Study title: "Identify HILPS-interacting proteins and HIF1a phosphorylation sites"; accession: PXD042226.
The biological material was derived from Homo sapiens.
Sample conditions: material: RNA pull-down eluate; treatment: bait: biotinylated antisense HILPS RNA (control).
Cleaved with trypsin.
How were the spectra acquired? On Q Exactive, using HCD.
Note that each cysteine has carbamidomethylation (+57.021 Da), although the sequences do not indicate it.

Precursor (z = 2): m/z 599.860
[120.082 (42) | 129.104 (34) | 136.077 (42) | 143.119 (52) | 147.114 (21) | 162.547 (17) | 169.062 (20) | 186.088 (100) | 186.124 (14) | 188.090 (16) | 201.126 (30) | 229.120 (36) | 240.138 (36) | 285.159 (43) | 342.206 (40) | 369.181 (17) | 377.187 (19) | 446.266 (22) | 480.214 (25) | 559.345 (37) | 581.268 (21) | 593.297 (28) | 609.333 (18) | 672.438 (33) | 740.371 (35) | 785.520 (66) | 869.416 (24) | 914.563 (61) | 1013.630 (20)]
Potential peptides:
  ANVELILDIAK, firm
Mods: none; Share of listed intensity explained: 58%; Bonds covered: 7 of 10; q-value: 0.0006; Protein: Acetyl-CoA carboxylase 1 (ACACA, Q13085); Position in protein: 188-198; Taxon: Homo sapiens
Fragment assignments: 147.114 is y1; 446.266 is y4; 559.345 is y5; 672.438 is y6; 785.520 is y7; 914.563 is y8; 1013.630 is y9; 186.088 is b2; 285.159 is b3; 129.104 is y1-H2O; 201.126 is y2-NH3; 169.062 is b2-NH3; 229.120 is internal-VE; 342.206 is internal-VEL